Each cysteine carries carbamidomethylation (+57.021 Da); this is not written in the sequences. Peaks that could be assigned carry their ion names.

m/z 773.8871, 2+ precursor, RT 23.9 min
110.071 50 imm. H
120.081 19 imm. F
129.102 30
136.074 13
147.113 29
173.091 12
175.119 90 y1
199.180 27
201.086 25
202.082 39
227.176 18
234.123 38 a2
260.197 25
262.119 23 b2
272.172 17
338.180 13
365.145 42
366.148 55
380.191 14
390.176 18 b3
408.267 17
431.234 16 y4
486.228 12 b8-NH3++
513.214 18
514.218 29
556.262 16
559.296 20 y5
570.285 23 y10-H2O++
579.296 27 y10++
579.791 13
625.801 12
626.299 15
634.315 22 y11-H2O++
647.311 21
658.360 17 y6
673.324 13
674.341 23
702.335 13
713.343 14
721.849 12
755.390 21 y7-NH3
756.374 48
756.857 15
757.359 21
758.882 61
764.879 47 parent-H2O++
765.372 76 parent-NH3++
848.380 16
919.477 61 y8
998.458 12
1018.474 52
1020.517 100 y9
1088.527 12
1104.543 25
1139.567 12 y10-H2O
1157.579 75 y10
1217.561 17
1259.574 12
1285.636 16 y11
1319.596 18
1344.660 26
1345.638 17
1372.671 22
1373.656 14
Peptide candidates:
- NFQHTFNVQAANR 0.90
Elemental formula: C67H99N23O20
Monoisotopic mass: 1545.7437 Da
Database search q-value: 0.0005
Protein match: Alpha-2-macroglobulin like 1 (A2ML1, F1MB32)
Specificity: one end was not made by the enzyme
Order taken from the database: N1-F2, F6-N7, A10-N12

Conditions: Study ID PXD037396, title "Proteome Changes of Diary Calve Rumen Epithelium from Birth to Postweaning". Sample source (organism): Bos taurus. Sample conditions: strain: Holstein; material: rumen epithelium. Digested with trypsin. The measurements used Q Exactive HF as the mass spectrometer and HCD for fragmentation.